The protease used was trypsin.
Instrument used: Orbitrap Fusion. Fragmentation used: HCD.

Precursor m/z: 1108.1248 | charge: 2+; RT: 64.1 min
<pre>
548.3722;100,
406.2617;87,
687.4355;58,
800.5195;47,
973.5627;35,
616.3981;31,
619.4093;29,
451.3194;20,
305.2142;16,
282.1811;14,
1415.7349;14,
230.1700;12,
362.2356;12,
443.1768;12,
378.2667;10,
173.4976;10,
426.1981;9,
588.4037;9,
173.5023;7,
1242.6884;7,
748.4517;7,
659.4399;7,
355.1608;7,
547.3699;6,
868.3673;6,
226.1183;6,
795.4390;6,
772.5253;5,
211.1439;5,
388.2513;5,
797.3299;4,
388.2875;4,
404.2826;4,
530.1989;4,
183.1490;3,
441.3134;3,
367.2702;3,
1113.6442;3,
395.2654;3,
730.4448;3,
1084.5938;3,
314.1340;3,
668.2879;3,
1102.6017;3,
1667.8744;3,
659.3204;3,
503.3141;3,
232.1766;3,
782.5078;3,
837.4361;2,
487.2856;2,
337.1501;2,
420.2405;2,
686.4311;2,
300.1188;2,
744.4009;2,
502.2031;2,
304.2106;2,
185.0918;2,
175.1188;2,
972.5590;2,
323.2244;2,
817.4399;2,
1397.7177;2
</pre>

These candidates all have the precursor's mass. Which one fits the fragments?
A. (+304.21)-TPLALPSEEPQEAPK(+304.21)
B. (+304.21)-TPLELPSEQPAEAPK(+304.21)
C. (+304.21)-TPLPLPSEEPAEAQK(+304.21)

It's A: (+304.21)-TPLALPSEEPQEAPK(+304.21).

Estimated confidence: 99%
Assigned peaks:
- internal PL-CO, 183.1490
- internal PS, 185.0918
- internal PL, 211.1439
- internal PQ, 226.1183
- internal PLA, 282.1811
- cleaved tag, 305.2142
- internal PSE, 314.1340
- internal EPQ-H2O, 337.1501
- internal EPQ, 355.1608
- a1, 378.2667
- internal PLAL, 395.2654
- b1, 406.2617
- internal PQEA, 426.1981
- internal PSEE, 443.1768
- y1, 451.3194
- b2, 503.3141
- y2, 548.3722
- a3, 588.4037
- b3, 616.3981
- y3, 619.4093
- a4, 659.4399
- internal PSEEPQ, 668.2879
- b4, 687.4355
- y4-H2O, 730.4448
- y4, 748.4517
- a5, 772.5253
- b5-H2O, 782.5078
- b5, 800.5195
- y6, 973.5627
- y7-H2O, 1084.5938
- y7, 1102.6017
- b8, 1113.6442
- b9, 1242.6884
- y10-H2O, 1397.7177
- y10, 1415.7349
- b13, 1667.8744